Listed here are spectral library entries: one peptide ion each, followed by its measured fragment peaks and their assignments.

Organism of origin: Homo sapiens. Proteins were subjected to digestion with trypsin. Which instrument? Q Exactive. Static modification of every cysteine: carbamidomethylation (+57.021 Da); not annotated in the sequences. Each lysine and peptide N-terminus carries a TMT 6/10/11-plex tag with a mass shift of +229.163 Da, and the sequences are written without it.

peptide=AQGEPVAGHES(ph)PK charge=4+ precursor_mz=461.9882
110.071 -> I=336 imm. H | 122.071 -> I=18 | 136.062 -> I=51 | 141.065 -> I=15 | 149.045 -> I=73 | 162.103 -> I=39 | 167.055 -> I=174 | 167.081 -> I=16 | 167.093 -> I=69 internal GH-CO | 169.133 -> I=217 internal PV-CO
170.045 -> I=62 | 173.149 -> I=27 | 175.119 -> I=21 | 175.156 -> I=17 | 178.061 -> I=43 | 181.097 -> I=21 | 186.153 -> I=24 | 187.071 -> I=51 internal GE | 190.097 -> I=23 | 195.087 -> I=123 internal GH
197.128 -> I=70 internal PV | 201.139 -> I=41 | 215.136 -> I=42 | 217.629 -> I=16 | 221.103 -> I=13 | 223.063 -> I=28 | 225.043 -> I=61 | 229.167 -> I=20 | 230.170 -> I=373 cleaved tag | 237.167 -> I=13 y2++
238.129 -> I=28 | 239.114 -> I=19 internal HE-CO | 248.114 -> I=40 | 248.180 -> I=26 | 249.098 -> I=22 internal HE-H2O | 250.118 -> I=19 | 266.124 -> I=106 internal AGH | 267.108 -> I=76 internal HE | 268.166 -> I=22 internal PVA | 273.212 -> I=125 a1
301.207 -> I=352 b1 | 306.119 -> I=25 internal GHE-H2O | 318.120 -> I=29 | 318.233 -> I=140 | 324.129 -> I=23 internal GHE | 324.986 -> I=19 | 327.194 -> I=16 | 336.130 -> I=28 | 337.198 -> I=42 | 341.017 -> I=58
342.997 -> I=55 | 359.028 -> I=999 | 365.192 -> I=25 internal VAGH | 376.275 -> I=158 y1 | 386.260 -> I=14 | 386.718 -> I=17 | 393.151 -> I=28 | 395.167 -> I=35 internal AGHE | 395.723 -> I=28 | 401.270 -> I=92 a2
404.729 -> I=85 y5-H3PO4++ | 412.239 -> I=18 b2-NH3 | 413.735 -> I=14 | 415.720 -> I=51 | 428.263 -> I=17 | 429.088 -> I=76 | 429.265 -> I=379 b2 | 433.239 -> I=44 y6-H3PO4++ | 434.250 -> I=42 | 441.265 -> I=65
453.717 -> I=29 y5++ | 458.292 -> I=81 a3 | 459.753 -> I=20 | 464.188 -> I=53 | 468.758 -> I=102 y7-H3PO4++ | 469.260 -> I=136 b3-NH3 | 472.325 -> I=15 | 473.328 -> I=462 y2 | 477.763 -> I=16 | 482.229 -> I=16 y6++
486.287 -> I=430 b3 | 509.287 -> I=16 | 517.746 -> I=28 y7++ | 518.293 -> I=45 y8-H3PO4++ | 524.340 -> I=16 | 542.350 -> I=134 y3-H3PO4 | 560.360 -> I=58 | 563.258 -> I=19 | 566.819 -> I=38 y9-H3PO4++ | 570.346 -> I=25
575.825 -> I=17 | 580.292 -> I=16 | 587.334 -> I=188 a4 | 615.329 -> I=197 b4 | 653.381 -> I=99 | 660.309 -> I=23 | 671.392 -> I=194 y4-H3PO4 | 689.403 -> I=41 | 865.471 -> I=20 | 936.511 -> I=21 y7-H3PO4
Confidence: very high, 99%

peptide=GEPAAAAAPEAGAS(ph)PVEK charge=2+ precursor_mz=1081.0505
110.071 -> I=27 | 115.086 -> I=27 | 138.054 -> I=60 | 141.102 -> I=33 internal PA-CO | 155.126 -> I=30 | 167.081 -> I=39 | 169.097 -> I=92 internal PA | 169.133 -> I=30 | 173.149 -> I=102 | 175.119 -> I=42
175.156 -> I=37 | 186.153 -> I=69 | 188.159 -> I=39 | 199.107 -> I=39 internal EP-CO | 204.086 -> I=26 | 214.118 -> I=25 internal AAA | 227.102 -> I=106 internal EP | 229.166 -> I=25 | 230.170 -> I=999 cleaved tag | 240.134 -> I=99 internal PAA
243.026 -> I=37 | 248.180 -> I=29 | 259.197 -> I=74 a1 | 266.149 -> I=33 | 283.176 -> I=24 | 287.191 -> I=198 b1 | 298.139 -> I=58 internal EPA | 311.171 -> I=82 internal PAAA | 313.244 -> I=33 | 338.182 -> I=22
354.213 -> I=30 | 355.159 -> I=27 internal PEAG | 376.275 -> I=531 y1 | 382.207 -> I=120 internal PAAAA | 388.238 -> I=459 a2 | 407.155 -> I=23 | 416.233 -> I=700 b2 | 425.249 -> I=34 | 426.197 -> I=30 internal PEAGA | 453.246 -> I=70 internal PAAAAA
473.330 -> I=42 | 487.307 -> I=44 y2-H2O | 495.219 -> I=26 | 497.233 -> I=21 | 505.317 -> I=320 y2 | 513.230 -> I=23 | 513.286 -> I=105 b3 | 547.320 -> I=26 | 556.329 -> I=163 a4 | 566.313 -> I=23 b4-H2O
570.381 -> I=25 | 584.323 -> I=339 b4 | 604.384 -> I=29 y3 | 614.372 -> I=23 | 627.365 -> I=172 a5 | 655.360 -> I=429 b5 | 655.420 -> I=21 | 667.432 -> I=25 | 683.425 -> I=21 y4-H2O | 691.344 -> I=33
698.400 -> I=81 a6 | 701.376 -> I=32 | 701.438 -> I=599 y4 | 708.383 -> I=24 b6-H2O | 726.396 -> I=495 b6 | 769.441 -> I=72 a7 | 770.457 -> I=130 y5-H3PO4 | 788.471 -> I=31 | 789.477 -> I=31 | 797.433 -> I=528 b7
820.387 -> I=33 | 840.477 -> I=63 a8 | 841.492 -> I=97 y6-H3PO4 | 850.459 -> I=26 b8-H2O | 868.470 -> I=409 b8 | 880.499 -> I=21 | 898.517 -> I=64 y7-H3PO4 | 899.521 -> I=65 y7-H3PO4 isotope | 916.530 -> I=39 | 969.554 -> I=113 y8-H3PO4
987.565 -> I=25 | 1023.544 -> I=21 | 1032.068 -> I=22 precursor-H3PO4++ | 1032.560 -> I=143 | 1041.566 -> I=99 | 1094.564 -> I=58 b10 | 1098.599 -> I=28 y9-H3PO4 | 1166.609 -> I=33 | 1178.636 -> I=32 | 1195.650 -> I=162 y10-H3PO4
1196.654 -> I=215 y10-H3PO4 isotope | 1213.662 -> I=73 | 1266.687 -> I=42 y11-H3PO4 | 1267.690 -> I=47 y11-H3PO4 isotope | 1337.726 -> I=24 y12-H3PO4 | 1338.730 -> I=36 y12-H3PO4 isotope | 1363.682 -> I=28 | 1409.764 -> I=30 | 1648.890 -> I=45 | 1738.135 -> I=22
Confidence: very high, 99%

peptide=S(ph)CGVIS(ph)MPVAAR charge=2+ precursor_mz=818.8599
110.071 -> I=212 | 112.050 -> I=50 | 112.087 -> I=146 imm. R-NH3 | 113.071 -> I=54 | 114.066 -> I=53 | 115.086 -> I=178 | 116.071 -> I=138 | 120.081 -> I=183 | 136.075 -> I=75 | 138.055 -> I=46
139.086 -> I=44 | 141.102 -> I=43 | 155.125 -> I=47 | 157.108 -> I=55 y1-H2O | 158.092 -> I=273 y1-NH3 | 167.081 -> I=71 | 170.044 -> I=80 | 173.149 -> I=157 | 175.119 -> I=864 y1 | 175.156 -> I=101
183.149 -> I=65 | 185.092 -> I=56 | 186.124 -> I=56 | 186.153 -> I=98 | 187.071 -> I=94 | 213.087 -> I=42 | 229.129 -> I=111 y2-NH3 | 230.170 -> I=923 cleaved tag | 241.082 -> I=62 | 246.156 -> I=51 y2
247.196 -> I=47 | 248.181 -> I=56 | 263.102 -> I=56 | 282.156 -> I=43 | 298.103 -> I=45 | 300.166 -> I=79 y3-NH3 | 308.165 -> I=59 | 317.193 -> I=999 y3 | 334.138 -> I=63 | 341.250 -> I=84
344.249 -> I=414 | 369.245 -> I=155 | 376.275 -> I=201 | 386.271 -> I=238 | 397.182 -> I=61 y7-H2O++ | 415.195 -> I=66 | 432.219 -> I=67 | 445.215 -> I=62 | 455.292 -> I=50 | 473.295 -> I=44
473.329 -> I=100 | 489.739 -> I=74 | 501.279 -> I=58 | 529.278 -> I=75 | 566.276 -> I=59 | 598.298 -> I=90 | 611.780 -> I=306 y11-H2O++ | 615.324 -> I=94 b4-H3PO4 | 620.786 -> I=263 y11++ | 647.301 -> I=85
650.326 -> I=89 | 691.822 -> I=48 | 711.379 -> I=58 | 715.365 -> I=71 | 715.855 -> I=176 | 723.877 -> I=50 | 724.368 -> I=263 | 729.392 -> I=43 | 739.859 -> I=101 | 748.863 -> I=111
752.846 -> I=45 | 761.358 -> I=325 | 769.872 -> I=543 precursor-H3PO4++ | 778.878 -> I=420 | 797.430 -> I=43 | 811.340 -> I=70 y7 | 815.440 -> I=43 | 872.395 -> I=47 | 890.410 -> I=43 | 924.427 -> I=101 y8
943.428 -> I=68 | 961.445 -> I=67 | 993.446 -> I=132 | 1011.454 -> I=59 | 1062.471 -> I=98 | 1108.518 -> I=53 | 1114.516 -> I=78 | 1131.548 -> I=78 | 1153.479 -> I=91 | 1171.486 -> I=71
1205.519 -> I=53 | 1222.554 -> I=240 b9-H3PO4 | 1223.542 -> I=105 y11-NH3 | 1240.567 -> I=164 y11 | 1364.621 -> I=53 b11-H3PO4 | 1365.589 -> I=60 | 1367.592 -> I=90 | 1382.640 -> I=51 | 1384.630 -> I=47 | 1399.664 -> I=64
Confidence: high, 90%